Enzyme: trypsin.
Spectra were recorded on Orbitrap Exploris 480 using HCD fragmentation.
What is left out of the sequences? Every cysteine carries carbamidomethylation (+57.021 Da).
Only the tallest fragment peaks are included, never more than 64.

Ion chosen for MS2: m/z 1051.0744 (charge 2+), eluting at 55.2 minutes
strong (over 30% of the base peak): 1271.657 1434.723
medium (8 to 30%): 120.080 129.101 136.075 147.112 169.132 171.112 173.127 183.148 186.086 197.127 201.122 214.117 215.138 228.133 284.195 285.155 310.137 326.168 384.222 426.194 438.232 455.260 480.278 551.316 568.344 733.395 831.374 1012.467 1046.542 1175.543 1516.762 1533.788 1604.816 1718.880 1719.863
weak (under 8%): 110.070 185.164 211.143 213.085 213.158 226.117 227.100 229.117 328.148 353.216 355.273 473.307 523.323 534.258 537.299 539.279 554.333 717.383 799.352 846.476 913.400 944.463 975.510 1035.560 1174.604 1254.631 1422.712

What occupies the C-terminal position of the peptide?
Lysine, K.

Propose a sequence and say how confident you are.
IGLVNAVYPQAELMENVLK
Estimated confidence: high

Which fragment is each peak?
147.112 (y1), 473.307 (y4), 733.395 (y6), 846.476 (y7), 975.510 (y8), 1046.542 (y9), 1174.604 (y10), 1271.657 (y11), 1434.723 (y12), 1533.788 (y13), 1604.816 (y14), 1718.880 (y15), 171.112 (b2), 284.195 (b3), 568.344 (b6), 129.101 (y1-H2O), 1254.631 (y11-NH3), 1516.762 (y13-NH3), 480.278 (b5-NH3), 551.316 (b6-NH3), 185.164 (int LV-CO), 186.086 (int NA), 213.158 (int LV), 214.117 (int VN), 226.117 (int PQ), 285.155 (int VNA), 384.222 (int GLVN), 426.194 (int PQAE), 539.279 (int PQAEL), 136.075 (immonium Y)

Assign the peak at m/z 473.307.
The annotation at m/z 473.307 is y4, which stands for the last 4 residues (NVLK), charge 1+.

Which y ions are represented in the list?
y1, y4, y6, y7, y8, y9, y10, y11, y12, y13, y14 and y15.

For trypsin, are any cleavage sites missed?
No missed cleavages.

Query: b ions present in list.
b2, b3 and b6.